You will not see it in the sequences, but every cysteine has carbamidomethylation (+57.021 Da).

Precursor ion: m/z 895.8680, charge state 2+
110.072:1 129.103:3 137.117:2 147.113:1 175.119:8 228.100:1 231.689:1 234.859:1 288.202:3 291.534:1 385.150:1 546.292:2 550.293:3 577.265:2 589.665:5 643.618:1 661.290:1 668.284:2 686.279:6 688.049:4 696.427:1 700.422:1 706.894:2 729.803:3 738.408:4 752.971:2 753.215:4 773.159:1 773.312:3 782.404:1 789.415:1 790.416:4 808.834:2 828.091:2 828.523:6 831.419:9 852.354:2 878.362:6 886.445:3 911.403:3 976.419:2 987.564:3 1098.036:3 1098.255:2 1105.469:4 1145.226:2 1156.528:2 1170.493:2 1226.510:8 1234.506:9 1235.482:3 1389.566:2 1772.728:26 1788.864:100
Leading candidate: SSASSHEEGEEDEELR (confidence 99%)
Modified residues: none
Elemental formula: C69H107N21O35
Precursor error: -1.3 ppm
Bonds covered: 10 of 15
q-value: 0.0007
Protein: AT-rich interaction domain 1A (ARID1A, A0A8V0YQD7)
Protein positions: 1749-1764
Neutral mass: 1789.721 Da
Peak labels: {"imm. H": 110.072, "y1": 175.119, "b3-H2O": 228.100, "y2": 288.202, "y4": 546.292, "b7": 686.279, "y12++": 729.803, "y13++": 773.312, "y14++": 808.834, "y15++": 852.354, "y8": 976.419, "y9": 1105.469, "y10": 1234.506}

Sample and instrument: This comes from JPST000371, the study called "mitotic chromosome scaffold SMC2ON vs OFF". In terms of species, the sample is from Gallus gallus. The study compares the protein composition of mitotic chromosome scaffolds from chicken cells with the condensin subunit SMC2 switched on or off. It uses SILAC labelling so that both conditions are mixed and quantified within the same runs. The sample: material: mitotic chromosome scaffold; silac mix: SMC2 on versus SMC2 off. For digestion, trypsin was used. The mass spectrometer used for acquisition was LTQ Orbitrap Velos.